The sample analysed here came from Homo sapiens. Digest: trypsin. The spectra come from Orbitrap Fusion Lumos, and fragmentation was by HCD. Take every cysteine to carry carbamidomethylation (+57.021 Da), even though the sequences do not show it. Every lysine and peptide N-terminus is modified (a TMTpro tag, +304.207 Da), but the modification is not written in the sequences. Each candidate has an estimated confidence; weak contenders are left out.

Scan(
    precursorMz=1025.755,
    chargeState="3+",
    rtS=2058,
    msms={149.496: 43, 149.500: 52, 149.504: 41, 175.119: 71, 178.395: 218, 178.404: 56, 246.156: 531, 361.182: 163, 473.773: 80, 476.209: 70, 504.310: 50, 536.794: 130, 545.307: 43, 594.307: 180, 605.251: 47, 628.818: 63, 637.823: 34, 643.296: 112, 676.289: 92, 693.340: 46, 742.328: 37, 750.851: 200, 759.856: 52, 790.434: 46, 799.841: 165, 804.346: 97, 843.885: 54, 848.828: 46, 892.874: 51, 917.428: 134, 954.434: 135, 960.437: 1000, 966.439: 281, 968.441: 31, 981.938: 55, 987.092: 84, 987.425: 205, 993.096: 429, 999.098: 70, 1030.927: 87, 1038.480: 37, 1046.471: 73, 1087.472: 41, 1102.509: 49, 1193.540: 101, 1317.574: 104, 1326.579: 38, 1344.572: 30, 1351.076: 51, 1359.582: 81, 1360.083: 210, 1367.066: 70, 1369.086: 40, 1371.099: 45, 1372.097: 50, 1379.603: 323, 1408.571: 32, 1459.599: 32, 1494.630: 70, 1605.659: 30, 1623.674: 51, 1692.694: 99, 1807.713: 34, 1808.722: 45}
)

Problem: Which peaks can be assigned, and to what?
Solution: 175.119 (y1), 246.156 (y2), 361.182 (y3), 476.209 (y4), 605.251 (y5), 676.289 (y6), 804.346 (y7), 917.428 (y8), 1046.471 (y9), 1193.540 (y10), 1379.603 (y12), 1494.630 (y13), 1623.674 (y14), 504.310 (b3), 790.434 (b6), 473.773 (b7(2+)), 643.296 (b10(2+)), 848.828 (b13(2+)), 1605.659 (y14-18), 1692.694 (y15-98), 1807.713 (y16-98), 536.794 (b9-98(2+)), 594.307 (b10-98(2+)), 742.328 (b12-98(2+)), 799.841 (b13-98(2+)), 892.874 (b15-98(2+)), 1030.927 (b17-98(2+)), 1087.472 (b18-98(2+)), 993.096 (parent-98(3+)), 1808.722 (y16-98 13C)

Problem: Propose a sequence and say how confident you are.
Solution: GAASQARGS(ph)DS(ph)EDGEFEIQAEDDAR
Est. probability: 0.98

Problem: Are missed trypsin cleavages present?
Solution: 1, namely after R7.

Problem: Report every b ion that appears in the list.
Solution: b3, b6, b7, b10 and b13.

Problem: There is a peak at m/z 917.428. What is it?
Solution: What appears at m/z 917.428 is y8, namely the last 8 residues (IQAEDDAR), charge 1+.